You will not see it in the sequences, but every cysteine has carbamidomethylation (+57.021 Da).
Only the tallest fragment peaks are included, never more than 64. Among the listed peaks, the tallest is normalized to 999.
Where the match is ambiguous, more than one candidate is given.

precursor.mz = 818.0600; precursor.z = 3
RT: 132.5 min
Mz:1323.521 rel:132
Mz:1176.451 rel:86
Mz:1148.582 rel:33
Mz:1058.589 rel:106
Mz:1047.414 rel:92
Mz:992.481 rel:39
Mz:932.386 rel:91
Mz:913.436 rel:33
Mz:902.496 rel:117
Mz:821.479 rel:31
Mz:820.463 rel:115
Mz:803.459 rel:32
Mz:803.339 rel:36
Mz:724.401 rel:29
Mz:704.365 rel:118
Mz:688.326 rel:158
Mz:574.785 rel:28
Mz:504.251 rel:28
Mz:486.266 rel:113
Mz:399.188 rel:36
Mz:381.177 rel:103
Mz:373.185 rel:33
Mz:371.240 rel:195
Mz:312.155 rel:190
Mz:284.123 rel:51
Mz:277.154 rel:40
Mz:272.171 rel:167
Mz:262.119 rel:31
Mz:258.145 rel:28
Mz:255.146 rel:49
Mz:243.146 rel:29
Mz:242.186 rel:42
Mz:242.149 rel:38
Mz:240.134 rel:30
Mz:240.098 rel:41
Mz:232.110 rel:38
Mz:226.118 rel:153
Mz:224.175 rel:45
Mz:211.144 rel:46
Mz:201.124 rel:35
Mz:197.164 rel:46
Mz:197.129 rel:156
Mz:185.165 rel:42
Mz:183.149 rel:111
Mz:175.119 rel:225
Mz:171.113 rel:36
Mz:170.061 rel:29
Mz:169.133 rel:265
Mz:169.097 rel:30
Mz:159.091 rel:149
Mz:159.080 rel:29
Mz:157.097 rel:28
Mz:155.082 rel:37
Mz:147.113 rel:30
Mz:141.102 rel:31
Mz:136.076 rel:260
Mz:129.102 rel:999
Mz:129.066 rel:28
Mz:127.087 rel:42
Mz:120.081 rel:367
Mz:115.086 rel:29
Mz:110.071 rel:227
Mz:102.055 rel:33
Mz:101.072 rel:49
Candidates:
1) KLPVDSVFNKFEDEDSDDVPR picked at isotope +1 - 80%
2) KLPVDSVFN[+0.9840]KFEDEDSDDVPR - 5%
A deamidated peptide is hard to tell from a heavier isotope of the unmodified one.
Taxon: Homo sapiens; Neutral mass: 2451.158 Da (M+1 peak)
Annotation under the best match: 120.081 (F immonium); 175.119 (y1); 371.240 (y3); 312.155 (internal PVD); 272.171 (y2); 688.326 (y6); 1323.521 (y11); 486.266 (y4); 1047.414 (y9); 932.386 (y8); 1176.451 (y10); 255.146 (y2-NH3); 211.144 (b4-NH3^2); 224.175 (b2-H2O); 242.186 (b2); 399.188 (internal PVDS); 803.339 (y7); 102.055 (E immonium)

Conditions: The biological source of the sample is Homo sapiens. Conditions of this sample: material: fibroblast cells; treatment: interleukin 1-beta; extract: nuclear protein fraction; method: data-dependent LC-MS/MS, Q Exactive, label-free. Protease: trypsin. Ions fragmented via HCD.